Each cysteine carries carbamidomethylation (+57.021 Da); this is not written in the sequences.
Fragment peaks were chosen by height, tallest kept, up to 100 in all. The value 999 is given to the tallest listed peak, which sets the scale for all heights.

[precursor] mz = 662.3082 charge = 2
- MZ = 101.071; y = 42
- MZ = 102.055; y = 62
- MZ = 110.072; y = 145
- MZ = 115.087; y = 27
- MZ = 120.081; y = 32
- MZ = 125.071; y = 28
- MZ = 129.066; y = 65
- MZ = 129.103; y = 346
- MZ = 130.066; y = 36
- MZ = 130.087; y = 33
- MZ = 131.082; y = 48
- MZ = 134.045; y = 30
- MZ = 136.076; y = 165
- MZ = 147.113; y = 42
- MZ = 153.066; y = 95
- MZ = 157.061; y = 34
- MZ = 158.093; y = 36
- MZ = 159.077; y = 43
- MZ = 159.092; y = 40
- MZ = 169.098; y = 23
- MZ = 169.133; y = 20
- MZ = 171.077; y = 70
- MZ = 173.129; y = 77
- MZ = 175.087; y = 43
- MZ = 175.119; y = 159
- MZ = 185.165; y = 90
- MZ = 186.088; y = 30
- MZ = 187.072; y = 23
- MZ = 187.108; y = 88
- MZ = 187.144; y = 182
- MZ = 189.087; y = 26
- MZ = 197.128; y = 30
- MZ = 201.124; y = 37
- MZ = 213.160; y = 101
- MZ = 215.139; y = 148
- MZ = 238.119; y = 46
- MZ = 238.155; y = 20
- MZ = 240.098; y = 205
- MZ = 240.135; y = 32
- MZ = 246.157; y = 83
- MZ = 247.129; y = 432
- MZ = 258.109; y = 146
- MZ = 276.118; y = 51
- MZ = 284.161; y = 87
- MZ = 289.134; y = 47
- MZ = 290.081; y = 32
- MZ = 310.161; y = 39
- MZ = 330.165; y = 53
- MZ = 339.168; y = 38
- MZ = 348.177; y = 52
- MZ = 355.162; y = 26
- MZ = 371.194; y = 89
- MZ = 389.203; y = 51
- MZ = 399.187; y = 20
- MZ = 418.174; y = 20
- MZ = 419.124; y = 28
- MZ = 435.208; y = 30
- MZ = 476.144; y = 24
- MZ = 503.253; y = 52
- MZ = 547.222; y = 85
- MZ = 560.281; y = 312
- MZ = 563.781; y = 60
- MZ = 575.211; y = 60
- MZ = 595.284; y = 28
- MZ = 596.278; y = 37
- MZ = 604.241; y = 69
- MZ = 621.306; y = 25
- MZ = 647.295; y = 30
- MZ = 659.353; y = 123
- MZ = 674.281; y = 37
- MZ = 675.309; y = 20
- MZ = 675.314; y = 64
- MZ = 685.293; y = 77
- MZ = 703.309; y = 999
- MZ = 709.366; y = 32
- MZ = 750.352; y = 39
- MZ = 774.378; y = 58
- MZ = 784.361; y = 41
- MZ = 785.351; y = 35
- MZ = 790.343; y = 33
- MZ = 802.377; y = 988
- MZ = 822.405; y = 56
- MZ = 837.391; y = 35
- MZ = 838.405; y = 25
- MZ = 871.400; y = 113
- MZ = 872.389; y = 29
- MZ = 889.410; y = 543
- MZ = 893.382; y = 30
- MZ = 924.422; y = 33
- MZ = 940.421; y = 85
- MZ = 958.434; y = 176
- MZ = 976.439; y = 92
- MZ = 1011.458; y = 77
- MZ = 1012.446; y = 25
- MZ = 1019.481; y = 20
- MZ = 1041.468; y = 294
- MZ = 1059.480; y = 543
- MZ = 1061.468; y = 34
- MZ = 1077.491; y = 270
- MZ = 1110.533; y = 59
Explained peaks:
m/z 134.045: y1 +D
m/z 247.129: y2 +L
m/z 348.177: y3 +T
m/z 435.208: y4 +S
m/z 621.306: y6 +VS
m/z 289.134: b2 +KC
m/z 418.174: b3 +E
m/z 547.222: b4 +E
m/z 604.241: b5 +G
m/z 703.309: b6 +V
m/z 802.377: b7 +V
m/z 889.410: b8 +S
m/z 976.439: b9 +S
m/z 1077.491: b10 +T
m/z 330.165: y3-H2O
m/z 685.293: b6-H2O
m/z 784.361: b7-H2O
m/z 785.351: b7-NH3
m/z 871.400: b8-H2O
m/z 872.389: b8-NH3
m/z 958.434: b9-H2O
m/z 1059.480: b10-H2O
m/z 675.314: a6
m/z 774.378: a7
m/z 159.077: int(EG-CO)
m/z 169.098: int(VS-H2O)
m/z 171.077: int(ST-H2O)
m/z 187.072: int(EG)
m/z 187.108: int(VS)
m/z 187.144: int(TL-CO)
m/z 189.087: int(ST)
m/z 197.128: int(TL-H2O)
m/z 215.139: int(TL)
m/z 258.109: int(SST-H2O)
m/z 276.118: int(SST)
m/z 290.081: int(CE)
m/z 389.203: int(SSTL)
m/z 419.124: int(CEE)
m/z 476.144: int(CEEG)
m/z 102.055: immonium E
Proposed sequence: KCEEGVVSSTLD [secure]
PTMs: only the fixed ones; Backbone bonds with an ion: 10 of 11; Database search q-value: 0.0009; Observed mass: 1322.602 Da; Cleavage: one end was not made by the enzyme; Order not fixed by the main ion series: K1-C2

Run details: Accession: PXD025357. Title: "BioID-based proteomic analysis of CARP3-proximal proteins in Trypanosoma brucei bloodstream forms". The sample comes from Trypanosoma brucei. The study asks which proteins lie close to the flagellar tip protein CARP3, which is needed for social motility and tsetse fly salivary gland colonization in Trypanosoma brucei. Experimental condition: material: cells; time: bloodstream form. Digestion of the proteins employed trypsin. Instrument | Q Exactive. Fragment m/z values are singly charged equivalents where a charge could be assigned, and as recorded otherwise.